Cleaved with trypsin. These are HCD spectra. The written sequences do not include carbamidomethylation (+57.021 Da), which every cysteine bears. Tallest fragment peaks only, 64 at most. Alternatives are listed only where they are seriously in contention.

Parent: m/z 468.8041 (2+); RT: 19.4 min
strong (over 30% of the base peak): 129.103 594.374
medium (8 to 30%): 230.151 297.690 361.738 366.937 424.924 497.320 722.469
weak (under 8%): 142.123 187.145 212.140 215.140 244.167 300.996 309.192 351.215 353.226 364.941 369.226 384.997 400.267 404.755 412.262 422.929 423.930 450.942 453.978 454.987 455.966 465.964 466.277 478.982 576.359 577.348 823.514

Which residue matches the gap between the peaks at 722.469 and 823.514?
A gap of 101.045 fits threonine (T), residue mass 101.048.

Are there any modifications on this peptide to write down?
None to report.

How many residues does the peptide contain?
A total of 8 residues.

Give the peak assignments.
129.10	y1-H2O
187.15	a2
212.14	internal-TK-H2O
215.14	b2
230.15	internal-TK
244.17	y2
297.69	y5++
351.22	internal-PPR
353.23	y6-NH3++
361.74	y6++
400.27	y3
412.26	y7++
497.32	y4
577.35	y5-NH3
594.37	y5
722.47	y6
823.51	y7

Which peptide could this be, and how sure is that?
ITKPPRPK
Certainty: very strong, 99%

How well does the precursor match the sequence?
m/z (calc) = 468.8031; error = +2.1 ppm.

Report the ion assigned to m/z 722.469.
That's y6 at m/z 722.469, in other words the last 6 residues (KPPRPK), charge 1+.

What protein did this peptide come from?
Beta-defensin 127 (DEFB127, Q9H1M4), residues 66 to 73.

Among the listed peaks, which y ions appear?
y2, y3, y4, y5, y6 and y7.